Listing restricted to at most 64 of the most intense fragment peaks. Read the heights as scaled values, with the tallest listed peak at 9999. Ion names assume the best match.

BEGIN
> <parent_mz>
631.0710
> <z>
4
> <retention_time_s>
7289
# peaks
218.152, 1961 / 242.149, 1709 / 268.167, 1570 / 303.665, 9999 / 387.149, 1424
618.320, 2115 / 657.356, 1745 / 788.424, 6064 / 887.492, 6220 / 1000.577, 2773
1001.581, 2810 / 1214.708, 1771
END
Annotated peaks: 887.492: y8, 788.424: y7, 1001.581: y9 13C, 1000.577: y9, 618.320: y5, 1214.708: y11
Assignment: GASDMVLADDNFATIIVAVEEGRK [low]
Neutral mass: 2520.255 Da

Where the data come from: The sample material stems from Streptococcus mutans serotype C. Conditions of this sample: material: cytoplasmic membrane; medium: Terleckyj defined medium; genotype: wild type. The peptides result from digestion with trypsin. Tandem mass spectra were obtained on Q Exactive HF.